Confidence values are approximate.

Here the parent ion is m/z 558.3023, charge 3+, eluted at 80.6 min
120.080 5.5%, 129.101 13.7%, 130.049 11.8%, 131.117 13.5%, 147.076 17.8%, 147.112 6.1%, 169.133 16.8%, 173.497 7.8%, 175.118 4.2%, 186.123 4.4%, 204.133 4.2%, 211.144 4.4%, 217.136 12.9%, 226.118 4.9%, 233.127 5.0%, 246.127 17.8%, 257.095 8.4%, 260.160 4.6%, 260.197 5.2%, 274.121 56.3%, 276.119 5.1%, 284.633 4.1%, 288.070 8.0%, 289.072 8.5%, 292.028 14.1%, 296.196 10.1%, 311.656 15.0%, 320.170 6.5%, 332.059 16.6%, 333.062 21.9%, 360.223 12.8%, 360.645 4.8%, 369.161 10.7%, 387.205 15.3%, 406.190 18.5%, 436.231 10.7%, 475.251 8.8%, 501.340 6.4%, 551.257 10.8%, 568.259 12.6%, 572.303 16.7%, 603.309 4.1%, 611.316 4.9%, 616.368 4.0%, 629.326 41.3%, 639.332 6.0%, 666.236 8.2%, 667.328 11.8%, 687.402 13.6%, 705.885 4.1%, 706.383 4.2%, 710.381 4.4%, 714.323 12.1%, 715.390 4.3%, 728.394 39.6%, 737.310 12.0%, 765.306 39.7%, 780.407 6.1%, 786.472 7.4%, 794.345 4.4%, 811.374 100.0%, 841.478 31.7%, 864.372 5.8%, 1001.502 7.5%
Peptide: LMEKEQQVADLQLK - 0.90
Modified residues: none | Mass error: -0.9 ppm | Intensity explained: 10% | Backbone bonds with an ion: 7 of 13 | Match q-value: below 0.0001 | Measured neutral mass: 1671.885 Da | Order not fixed by the main ion series: M2-Q7, L11-Q12
Assigned peaks: 129.101 y1-H2O; 147.112 y1; 217.136 a2; 260.197 y2; 501.340 y4; 616.368 y5; 687.402 y6; 705.885 y12-H2O++; 706.383 y12-NH3++; 780.407 y13++; 786.472 y7

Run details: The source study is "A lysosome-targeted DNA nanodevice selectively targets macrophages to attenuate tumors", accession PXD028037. The analysed material came from Mus musculus. Cells lysed in 4% sodium deoxycholate, reduced with DTT, alkylated with iodoacetamide, trypsin digested overnight, SDC removed by TFA precipitation, desalted on Oasis HLB µElution plate; LC-MS/MS on Orbitrap Fusion Lumos. Enzymatic digestion was performed using trypsin. MS2 spectra: HCD, acquired on Orbitrap Fusion Lumos.